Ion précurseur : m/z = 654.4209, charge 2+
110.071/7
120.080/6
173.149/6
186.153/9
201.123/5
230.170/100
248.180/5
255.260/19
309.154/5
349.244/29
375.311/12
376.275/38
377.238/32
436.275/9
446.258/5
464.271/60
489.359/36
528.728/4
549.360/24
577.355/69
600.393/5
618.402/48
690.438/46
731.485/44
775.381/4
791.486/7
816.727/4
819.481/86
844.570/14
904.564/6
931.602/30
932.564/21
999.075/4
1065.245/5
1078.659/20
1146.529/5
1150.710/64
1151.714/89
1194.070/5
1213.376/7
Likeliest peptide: [TMT6plex]-FSLLELK[TMT6plex]
Match probability: 75%
Other candidates: none of these, 25%
Annotated peaks:
110.071/7 = ?
120.080/6 = F immonium
173.149/6 = ?
186.153/9 = ?
201.123/5 = internal-SL
230.170/100 = tag ion
248.180/5 = ?
255.260/19 = ?
309.154/5 = ?
349.244/29 = a1
375.311/12 = ?
376.275/38 = y1
377.238/32 = b1
436.275/9 = a2
446.258/5 = b2-H2O
464.271/60 = b2
489.359/36 = y2
528.728/4 = ?
549.360/24 = a3
577.355/69 = b3
600.393/5 = y3-H2O
618.402/48 = y3
690.438/46 = b4
731.485/44 = y4
775.381/4 = ?
791.486/7 = a5
816.727/4 = ?
819.481/86 = b5
844.570/14 = y5
904.564/6 = a6
931.602/30 = y6
932.564/21 = b6
999.075/4 = ?
1065.245/5 = ?
1078.659/20 = ?
1146.529/5 = ?
1150.710/64 = ?
1151.714/89 = ?
1194.070/5 = ?
1213.376/7 = ?

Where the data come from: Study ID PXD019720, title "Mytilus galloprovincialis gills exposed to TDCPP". Sample from Mytilus galloprovincialis. The sample: run type: fraction series; material: gills; mixed conditions: control, solvent control (acetone) and TDCPP 10 µg/L at 7 and 28 days; extract: high pH reversed-phase peptide fraction; fraction: fraction 7. The peptides result from digestion with trypsin. These spectra were measured on LTQ Orbitrap Elite.